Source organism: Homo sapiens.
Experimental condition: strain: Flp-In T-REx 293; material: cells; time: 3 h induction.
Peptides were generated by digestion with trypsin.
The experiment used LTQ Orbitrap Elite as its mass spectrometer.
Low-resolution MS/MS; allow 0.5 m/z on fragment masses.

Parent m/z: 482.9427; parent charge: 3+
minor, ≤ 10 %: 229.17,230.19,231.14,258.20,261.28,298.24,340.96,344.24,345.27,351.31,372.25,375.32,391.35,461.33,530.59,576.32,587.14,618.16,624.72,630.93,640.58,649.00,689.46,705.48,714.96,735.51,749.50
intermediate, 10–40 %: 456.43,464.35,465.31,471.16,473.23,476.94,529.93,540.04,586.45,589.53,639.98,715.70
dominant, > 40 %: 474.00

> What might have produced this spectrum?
{"QFLFR[Label:13C(6)]PWDVTK[Label:2H(4)]": "very strong, 99%"}

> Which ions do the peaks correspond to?
351.31 -> y(3), 749.50 -> y(6), 375.32 -> y(6)++, 456.43 -> y(7)++, 529.93 -> y(8)++, 586.45 -> y(9)++, 649.00 -> b(10)++, 258.20 -> b(2)-H2O, 372.25 -> b(3)-NH3, 540.04 -> b(8)-H2O++, 589.53 -> b(9)-H2O++, 639.98 -> b(10)-H2O++, 476.94 -> prec-H2O+++

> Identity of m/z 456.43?
Peak m/z 456.43 -> y(7)++: the last 7 residues (RPWDVTK), charge 2+.

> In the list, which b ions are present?
b10.

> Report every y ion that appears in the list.
y3, y6, y7, y8 and y9.

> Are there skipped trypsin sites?
No, none.